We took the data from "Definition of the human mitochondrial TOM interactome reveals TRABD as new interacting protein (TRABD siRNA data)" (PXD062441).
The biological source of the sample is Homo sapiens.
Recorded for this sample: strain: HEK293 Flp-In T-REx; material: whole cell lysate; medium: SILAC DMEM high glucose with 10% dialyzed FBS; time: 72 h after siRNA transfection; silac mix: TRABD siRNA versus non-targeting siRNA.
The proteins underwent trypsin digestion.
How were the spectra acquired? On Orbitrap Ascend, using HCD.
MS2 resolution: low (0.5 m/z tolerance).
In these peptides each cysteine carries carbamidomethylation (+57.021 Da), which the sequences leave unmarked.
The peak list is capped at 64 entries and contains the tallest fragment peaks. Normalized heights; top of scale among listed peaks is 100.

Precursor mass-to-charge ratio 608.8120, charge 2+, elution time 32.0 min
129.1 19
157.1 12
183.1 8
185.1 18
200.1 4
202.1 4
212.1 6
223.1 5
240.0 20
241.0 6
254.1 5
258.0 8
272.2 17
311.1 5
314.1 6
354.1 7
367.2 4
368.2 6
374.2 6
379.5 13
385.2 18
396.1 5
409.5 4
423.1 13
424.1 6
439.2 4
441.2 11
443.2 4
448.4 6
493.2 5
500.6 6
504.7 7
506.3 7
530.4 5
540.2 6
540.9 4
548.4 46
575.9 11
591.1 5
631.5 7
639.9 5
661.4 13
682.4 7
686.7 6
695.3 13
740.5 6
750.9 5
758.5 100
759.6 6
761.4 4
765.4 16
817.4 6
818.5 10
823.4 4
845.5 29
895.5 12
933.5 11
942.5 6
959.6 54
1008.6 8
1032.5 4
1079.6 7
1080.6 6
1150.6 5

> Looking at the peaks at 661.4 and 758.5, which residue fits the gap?
Spacing 97.1 -> proline (P), residue mass 97.1.

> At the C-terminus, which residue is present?
The residue is arginine (R).

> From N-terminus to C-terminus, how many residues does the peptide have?
Its length is 10 residues.

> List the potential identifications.
EQNSPIYISR(+10.01) [0.99]

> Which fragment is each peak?
185.1 (y1) | 240.0 (b2-H2O) | 254.1 (y2-H2O) | 258.0 (b2) | 272.2 (y2) | 354.1 (b3-H2O) | 367.2 (y3-H2O) | 368.2 (y3-NH3) | 385.2 (y3) | 441.2 (b4-H2O) | 530.4 (y4-H2O) | 548.4 (y4) | 661.4 (y5) | 740.5 (y6-H2O) | 758.5 (y6) | 759.6 (y6 iso1) | 845.5 (y7) | 942.5 (y8-NH3) | 959.6 (y8) | 1032.5 (b9)